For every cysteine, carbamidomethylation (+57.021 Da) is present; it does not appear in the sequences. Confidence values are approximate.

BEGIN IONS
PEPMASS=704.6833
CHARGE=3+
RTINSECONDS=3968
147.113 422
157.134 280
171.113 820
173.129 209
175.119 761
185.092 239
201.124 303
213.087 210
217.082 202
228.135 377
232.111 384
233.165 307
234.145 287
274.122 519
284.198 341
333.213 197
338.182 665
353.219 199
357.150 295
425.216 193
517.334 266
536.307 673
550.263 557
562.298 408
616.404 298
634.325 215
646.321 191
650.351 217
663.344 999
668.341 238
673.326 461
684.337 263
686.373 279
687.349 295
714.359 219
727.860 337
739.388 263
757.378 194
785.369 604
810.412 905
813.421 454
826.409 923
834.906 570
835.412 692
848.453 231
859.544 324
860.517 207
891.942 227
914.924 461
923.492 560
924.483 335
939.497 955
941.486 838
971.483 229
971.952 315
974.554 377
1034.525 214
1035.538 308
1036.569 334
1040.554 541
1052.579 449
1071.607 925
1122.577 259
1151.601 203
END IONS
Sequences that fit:
1. AVLCVDSTDDLLFTGSKDR | 0.99
Modified residues: only the fixed ones
Formula: C89H146N24O33S
Mass error: +3.6 ppm
Order not shown by the fragments: A1-V2, T8-D9, G15-D18
Fragment matches: 171.113 b2, 175.119 y1, 284.198 b3, 562.298 y5, 646.321 y6-NH3, 663.344 y6, 684.337 y12(2+), 727.860 y13(2+), 785.369 y14(2+), 810.412 y7, 834.906 y15(2+), 835.412 y15(2+) M+1, 914.924 y16(2+), 923.492 y8, 1036.569 y9, 1151.601 y10
Apparently also in the isolation window: LNTLAHYQVPDGSVVALVSK/3 at m/z 704.39, with 147.113 y1, 228.135 b2, 234.145 y2, 333.213 y3, 517.334 y5, 616.404 y6, 813.421 b7, 941.486 b8, 974.554 y10, 1040.554 b9, 1071.607 y11

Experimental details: The study's record names Homo sapiens and Mus musculus. Sample conditions: strain: hiPSC-derived induced neurons; material: induced neurons; time: 3 weeks; extract: postsynaptic density fraction. Enzyme used for proteolysis: trypsin. The fragmentation method was HCD, and the measurements were made on Q Exactive.